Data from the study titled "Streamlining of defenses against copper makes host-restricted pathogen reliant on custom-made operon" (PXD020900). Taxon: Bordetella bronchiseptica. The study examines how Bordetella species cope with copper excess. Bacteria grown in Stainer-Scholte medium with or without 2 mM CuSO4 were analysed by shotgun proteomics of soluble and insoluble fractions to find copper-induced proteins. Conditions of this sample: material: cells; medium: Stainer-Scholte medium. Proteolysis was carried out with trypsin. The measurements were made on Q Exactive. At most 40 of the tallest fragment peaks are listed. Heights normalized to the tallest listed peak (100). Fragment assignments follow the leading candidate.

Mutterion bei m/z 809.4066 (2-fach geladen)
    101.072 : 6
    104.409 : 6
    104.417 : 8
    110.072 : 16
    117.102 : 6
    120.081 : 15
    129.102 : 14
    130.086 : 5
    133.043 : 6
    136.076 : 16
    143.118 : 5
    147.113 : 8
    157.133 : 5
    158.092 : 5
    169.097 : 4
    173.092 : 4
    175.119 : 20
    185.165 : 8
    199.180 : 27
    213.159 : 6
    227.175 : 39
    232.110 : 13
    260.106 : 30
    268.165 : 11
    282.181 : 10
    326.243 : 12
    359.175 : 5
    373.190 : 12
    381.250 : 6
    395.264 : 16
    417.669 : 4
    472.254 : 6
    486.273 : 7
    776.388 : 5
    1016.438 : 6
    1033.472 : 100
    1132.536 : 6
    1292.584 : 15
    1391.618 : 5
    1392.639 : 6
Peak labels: y1 +R 175.119 | y7 776.388 | y9 +PC(+57.02) 1033.472 | y10 +V 1132.536 | b2 +II 227.175 | b3 +V 326.243 | b4 +C(+57.02) 486.273 | y1-NH3 158.092 | y9-NH3 1016.438 | a2 199.180 | int IV-CO 185.165 | int IV 213.159 | int VC(+57.02)-CO 232.110 | int VC(+57.02) 260.106 | int VC(+57.02)V 359.175 | int IVC(+57.02) 373.190 | int IVC(+57.02)V 472.254 | imm. Q 101.072 | imm. C(cam) 133.043
Putative peptide: IIVC(+57.02)VPC(+57.02)GSTQVER [probable]
Theoretical neutral mass: 1616.8014 Da | Bond coverage: 6 of 13 | Neutral mass: 1616.799 Da | Stretches of unproven order: P6-C7, G8-E13